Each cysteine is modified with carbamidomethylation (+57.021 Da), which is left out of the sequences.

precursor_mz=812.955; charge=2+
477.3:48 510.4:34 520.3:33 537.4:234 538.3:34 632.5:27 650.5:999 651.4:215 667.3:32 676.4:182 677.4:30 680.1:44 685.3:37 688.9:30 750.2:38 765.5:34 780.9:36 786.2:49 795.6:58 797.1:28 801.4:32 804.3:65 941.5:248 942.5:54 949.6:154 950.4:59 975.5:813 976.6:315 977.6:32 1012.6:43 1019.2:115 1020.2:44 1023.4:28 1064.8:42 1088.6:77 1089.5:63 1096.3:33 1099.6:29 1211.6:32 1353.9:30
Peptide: SLGRFDLADIPPAPR
Probability: 99%
Monoisotopic mass: 1623.8733 Da; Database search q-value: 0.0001; Residues the ladder does not order: S1-R4, F5-D6, L7-A8, P11-A13, P14-R15
Assignments: 520.3: y(5)-NH3; 537.4: y(5); 538.3: y(5) iso1; 632.5: y(6)-H2O; 650.5: y(6); 651.4: y(6) iso1; 676.4: b(6); 677.4: b(6) iso1; 765.5: y(7); 949.6: y(9); 950.4: y(9) iso1; 975.5: b(9); 976.6: b(9) iso1; 1088.6: b(10); 1089.5: b(10) iso1; 1211.6: y(11); 1353.9: b(13)

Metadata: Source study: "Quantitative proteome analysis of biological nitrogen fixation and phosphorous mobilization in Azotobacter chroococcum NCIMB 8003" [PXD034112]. Sample conditions: organism: Azotobacter chroococcum; strain: NCIMB 8003; material: cells. The sample was digested using trypsin. The instrument in this experiment was Orbitrap Fusion; ions were fragmented by CID. Fragments were measured at unit resolution, so match them within 0.5 m/z.